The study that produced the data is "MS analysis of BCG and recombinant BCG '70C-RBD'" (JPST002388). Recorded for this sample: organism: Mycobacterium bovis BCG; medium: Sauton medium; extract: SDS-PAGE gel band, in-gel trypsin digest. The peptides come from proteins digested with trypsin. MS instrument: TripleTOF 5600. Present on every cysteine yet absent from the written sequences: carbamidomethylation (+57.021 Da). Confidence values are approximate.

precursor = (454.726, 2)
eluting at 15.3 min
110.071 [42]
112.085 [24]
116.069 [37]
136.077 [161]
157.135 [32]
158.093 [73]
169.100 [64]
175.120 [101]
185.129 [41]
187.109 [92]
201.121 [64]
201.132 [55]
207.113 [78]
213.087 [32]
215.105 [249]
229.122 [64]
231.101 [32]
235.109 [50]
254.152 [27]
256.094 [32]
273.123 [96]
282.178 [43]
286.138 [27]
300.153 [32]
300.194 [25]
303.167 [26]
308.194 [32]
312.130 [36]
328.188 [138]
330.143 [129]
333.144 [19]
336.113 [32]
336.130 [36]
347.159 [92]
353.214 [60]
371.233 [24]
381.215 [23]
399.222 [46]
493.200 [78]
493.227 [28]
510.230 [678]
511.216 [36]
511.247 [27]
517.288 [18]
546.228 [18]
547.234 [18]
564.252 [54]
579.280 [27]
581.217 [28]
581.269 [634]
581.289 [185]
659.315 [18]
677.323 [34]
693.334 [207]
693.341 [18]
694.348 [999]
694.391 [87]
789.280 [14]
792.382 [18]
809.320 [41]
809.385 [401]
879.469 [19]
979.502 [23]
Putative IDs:
* VDLAYGDR (99%)
Molecular formula: C39H61N11O14 | Intensity explained: 71% | Bonds covered: 5 of 7 | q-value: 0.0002 | Measured neutral mass: 907.437 Da
Peak identities:
* 136.077 = Y immonium
* 157.135 = int(LA-28)
* 158.093 = y1-17
* 175.120 = y1
* 185.129 = int(LA)
* 187.109 = a2
* 207.113 = int(AY-28)
* 215.105 = b2
* 235.109 = int(AY)
* 273.123 = y2-17
* 300.194 = a3
* 328.188 = b3
* 330.143 = y3-17
* 381.215 = b4-18
* 399.222 = b4
* 493.200 = y4-17
* 510.230 = y4
* 564.252 = y5-17
* 581.269 = y5
* 677.323 = y6-17
* 694.348 = y6
* 809.385 = y7